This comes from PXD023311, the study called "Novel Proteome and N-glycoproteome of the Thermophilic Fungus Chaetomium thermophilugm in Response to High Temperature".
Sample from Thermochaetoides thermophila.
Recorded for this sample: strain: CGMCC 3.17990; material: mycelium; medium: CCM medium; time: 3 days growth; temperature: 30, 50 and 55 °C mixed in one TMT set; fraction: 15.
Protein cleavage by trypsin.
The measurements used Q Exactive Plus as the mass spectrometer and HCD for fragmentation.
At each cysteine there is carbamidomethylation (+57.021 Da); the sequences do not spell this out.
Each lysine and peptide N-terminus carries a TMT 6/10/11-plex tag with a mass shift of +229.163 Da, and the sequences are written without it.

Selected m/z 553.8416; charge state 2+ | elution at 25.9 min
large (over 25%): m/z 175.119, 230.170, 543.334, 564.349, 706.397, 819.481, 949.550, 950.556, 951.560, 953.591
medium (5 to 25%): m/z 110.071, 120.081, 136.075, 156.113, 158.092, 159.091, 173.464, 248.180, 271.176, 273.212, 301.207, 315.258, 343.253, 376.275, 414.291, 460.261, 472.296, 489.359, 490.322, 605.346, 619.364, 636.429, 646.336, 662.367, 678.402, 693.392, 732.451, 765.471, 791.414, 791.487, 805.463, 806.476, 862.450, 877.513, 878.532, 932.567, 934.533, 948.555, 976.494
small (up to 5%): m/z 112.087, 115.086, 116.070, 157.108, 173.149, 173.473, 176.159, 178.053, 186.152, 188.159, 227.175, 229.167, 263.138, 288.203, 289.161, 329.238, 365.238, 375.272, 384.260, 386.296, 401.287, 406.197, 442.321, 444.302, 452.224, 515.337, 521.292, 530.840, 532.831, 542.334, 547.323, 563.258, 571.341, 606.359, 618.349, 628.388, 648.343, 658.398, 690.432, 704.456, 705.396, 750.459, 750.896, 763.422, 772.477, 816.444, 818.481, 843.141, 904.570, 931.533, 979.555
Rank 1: AIEYILR 99%
Mods: only the fixed ones; Theoretical neutral mass: 1105.6698 Da; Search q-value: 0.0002; Protein: Acyl carrier protein (CTHT_0050230, G0SBG9); Measured neutral mass: 1105.669 Da; Order not fixed by the main ion series: none
Peak annotations: 706.397 b(4), 819.481 b(5), 175.119 y(1), 543.334 b(3), 230.170 intact tag, 564.349 y(4), 806.476 y(6), 932.567 b(6), 271.176 y(2)-NH3, 136.075 immonium Y, 301.207 b(1), 693.392 y(5), 414.291 b(2), 158.092 y(1)-NH3, 791.487 a(5), 678.402 a(4), 273.212 a(1), 112.087 immonium R-NH3, 288.203 y(2), 406.197 IEY internal, 386.296 a(2), 515.337 a(3), 384.260 y(3)-NH3, 547.323 y(4)-NH3, 401.287 y(3), 904.570 a(6), 157.108 y(1)-H2O, 227.175 IL internal